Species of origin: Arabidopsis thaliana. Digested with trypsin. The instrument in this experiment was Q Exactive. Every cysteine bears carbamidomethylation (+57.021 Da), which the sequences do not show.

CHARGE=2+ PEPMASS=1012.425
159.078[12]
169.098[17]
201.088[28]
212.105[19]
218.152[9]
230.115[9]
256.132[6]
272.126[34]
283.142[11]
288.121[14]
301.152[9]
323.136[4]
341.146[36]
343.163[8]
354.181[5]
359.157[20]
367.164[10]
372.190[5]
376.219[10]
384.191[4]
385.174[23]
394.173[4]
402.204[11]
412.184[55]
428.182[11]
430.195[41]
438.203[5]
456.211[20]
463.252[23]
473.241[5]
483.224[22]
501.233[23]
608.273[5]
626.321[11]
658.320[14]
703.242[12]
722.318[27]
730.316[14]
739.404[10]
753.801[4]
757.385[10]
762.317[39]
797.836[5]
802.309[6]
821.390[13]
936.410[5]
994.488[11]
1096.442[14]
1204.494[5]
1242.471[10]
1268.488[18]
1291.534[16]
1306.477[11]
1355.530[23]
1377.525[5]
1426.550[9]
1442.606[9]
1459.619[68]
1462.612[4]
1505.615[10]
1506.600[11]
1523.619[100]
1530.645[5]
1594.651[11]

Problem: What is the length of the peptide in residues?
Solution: It contains 20 residues.

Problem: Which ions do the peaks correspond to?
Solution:
y2 +AK	218.152
y5 +M(ox)QD	608.273
y6 +N	722.318
y7 +V	821.390
y8 +D	936.410
y9 +C	1096.442
y11 +GD	1268.488
y12 +S	1355.530
y13 +A	1426.550
y14 +P	1523.619
y14^2	762.317
y15 +A	1594.651
y15^2	797.836
b2 +AS	159.078
b3 +A	230.115
b4 +E	359.157
b5 +A	430.195
b6 +A	501.233
y6-CH4SO	658.320
y7-CH4SO	757.385
y11-CH4SO	1204.494
y12-CH4SO	1291.534
y14-CH4SO	1459.619
y14-H2O	1505.615
y14-NH3	1506.600
y14-CH4SO^2	730.316
y14-NH3^2	753.801
b3-H2O	212.105
b4-H2O	341.146
b5-H2O	412.184
b6-H2O	483.224
a6	473.241
int AP	169.098
int AE	201.088
int PAS	256.132
int AEA	272.126
int SAE	288.121
int AEAA	343.163
int PASGD	428.182

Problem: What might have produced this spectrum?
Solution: ASAEAAPASGDCDVNM(ox)QDAK (confidence 0.99)

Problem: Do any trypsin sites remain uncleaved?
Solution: Count: 0.

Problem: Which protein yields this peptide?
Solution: Heat shock 70 kDa protein 14 (HSP70-14, Q9S7C0), residues 525 to 544; number of other genes with the same peptide: 2.

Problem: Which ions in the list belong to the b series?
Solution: b2, b3, b4, b5 and b6.

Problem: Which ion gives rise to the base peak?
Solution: m/z: 1523.619 | Ion: y14 | Description: the last 14 residues (PASGDCDVNMQDAK), charge 1+